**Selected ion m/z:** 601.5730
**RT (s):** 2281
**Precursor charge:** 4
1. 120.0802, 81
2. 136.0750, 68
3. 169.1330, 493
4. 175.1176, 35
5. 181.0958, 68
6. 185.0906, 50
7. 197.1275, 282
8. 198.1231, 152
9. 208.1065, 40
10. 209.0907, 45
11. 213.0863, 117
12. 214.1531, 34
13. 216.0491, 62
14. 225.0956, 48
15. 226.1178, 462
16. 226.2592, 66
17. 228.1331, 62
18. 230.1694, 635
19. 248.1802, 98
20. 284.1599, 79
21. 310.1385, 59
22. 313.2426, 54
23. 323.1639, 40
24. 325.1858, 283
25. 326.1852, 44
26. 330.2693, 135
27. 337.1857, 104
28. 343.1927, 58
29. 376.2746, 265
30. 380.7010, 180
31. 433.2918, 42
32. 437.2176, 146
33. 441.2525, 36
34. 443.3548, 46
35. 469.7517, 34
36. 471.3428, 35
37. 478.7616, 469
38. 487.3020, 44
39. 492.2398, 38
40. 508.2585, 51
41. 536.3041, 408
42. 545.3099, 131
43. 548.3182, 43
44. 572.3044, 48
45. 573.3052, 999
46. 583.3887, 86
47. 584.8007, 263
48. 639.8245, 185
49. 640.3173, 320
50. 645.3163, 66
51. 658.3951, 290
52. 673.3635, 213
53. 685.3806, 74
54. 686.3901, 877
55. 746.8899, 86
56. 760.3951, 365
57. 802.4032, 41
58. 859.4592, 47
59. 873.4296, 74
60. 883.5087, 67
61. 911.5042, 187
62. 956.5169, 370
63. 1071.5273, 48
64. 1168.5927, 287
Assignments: y1 +K[TMT6plex] at 376.2746; y2 +C[Carbamidomethyl] at 536.3041; y3 +H at 673.3635; y3^2 at 337.1857; y4 +S at 760.3951; y4^2 at 380.7010; y5 +V at 859.4592; y6 +P at 956.5169; y6^2 at 478.7616; y8 +PD at 1168.5927; y8^2 at 584.8007; y11^2 +PVQ at 746.8899; b2 +[TMT6plex]-DK[Succinyl] at 573.3052; b3 +L at 686.3901; b5 +PQ at 911.5042; y6-H2O^2 at 469.7517; y9-H2O^2 at 639.8245; y9-NH3^2 at 640.3173; y12-NH3^2 at 802.4032; a2 at 545.3099; a3 at 658.3951; a5 at 883.5087; internal PV-CO at 169.1330; internal PD-CO at 185.0906; internal PV at 197.1275; internal PQ-CO at 198.1231; internal PD at 213.0863; internal SH at 225.0956; internal PQ at 226.1178; internal VQ at 228.1331; internal PVS at 284.1599; internal PDP at 310.1385; internal QPV at 325.1858; tag ion at 230.1694
Rank 1: [TMT6plex]-DK[Succinyl]LPQPVQPDPVSHC[Carbamidomethyl]K[TMT6plex] (probable, 90%)
PTMs: a TMT 6/10/11-plex tag on the N-terminus, succinylation on K2, carbamidomethylation on C15 and a TMT 6/10/11-plex tag on K16 | Molecular formula: C100[13C]8H173N25[15N]2O32S | Calculated mass: 2402.2670 Da | Error: -1.7 ppm | Intensity explained: 83% | Bond coverage: 10 of 15 | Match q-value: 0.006 | From protein: Integrin beta-1 (ITGB1, P05556) | Residues: 677-692 | Species: Homo sapiens | Precursor neutral mass: 2402.263 Da

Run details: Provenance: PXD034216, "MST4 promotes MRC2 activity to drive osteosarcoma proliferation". This sample is of Homo sapiens origin. The sample: strain: SaOS-2; material: osteosarcoma cells; tmt mix: MST4 overexpression and empty vector control, three replicates each. Peptides were produced with trypsin as the protease. Mass spectrometer Orbitrap Fusion, fragmentation HCD.